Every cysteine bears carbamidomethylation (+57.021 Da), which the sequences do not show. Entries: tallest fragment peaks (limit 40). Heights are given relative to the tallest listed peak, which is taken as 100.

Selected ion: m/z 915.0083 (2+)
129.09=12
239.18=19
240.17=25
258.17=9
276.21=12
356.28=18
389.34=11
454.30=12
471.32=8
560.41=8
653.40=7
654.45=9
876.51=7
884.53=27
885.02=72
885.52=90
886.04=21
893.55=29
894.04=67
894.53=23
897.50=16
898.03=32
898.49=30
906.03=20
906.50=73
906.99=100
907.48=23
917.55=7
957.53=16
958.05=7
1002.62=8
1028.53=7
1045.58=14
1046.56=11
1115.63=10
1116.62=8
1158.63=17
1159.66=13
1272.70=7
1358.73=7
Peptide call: QKVDSLLENLEK[+43.0058]IEK
ID confidence: very likely
Modifications: carbamylation on K12; Molecular formula: C79H137N21O28; Monoisotopic mass: 1827.9942 Da; Intensity explained: 50%; Bond coverage: 7 of 14; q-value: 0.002; Stretches of unproven order: Q1-V3, S5-L6, E8-E11, E14-K15
Ion assignments:
y1-H2O 129.09
b2-H2O 239.18
b2-NH3 240.17
y2-H2O 258.17
y2 276.21
b3 356.28
y3 389.34
b4-NH3 454.30
b4 471.32
y4 560.41
b6-H2O 653.40
b6-NH3 654.45
a8 885.52
y7-H2O 898.49
precursor-H2O++ 906.03
precursor-NH3++ 906.99
y8-NH3 1028.53
y8 1045.58
y8 isotope 1046.56
y9 1158.63
y9 isotope 1159.66
y11 1358.73

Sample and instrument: The sample under study is from Homo sapiens. The digest was prepared with trypsin. Instrument = Orbitrap Fusion Lumos; fragmentation = HCD. Fragment m/z values are accurate only to about 0.5.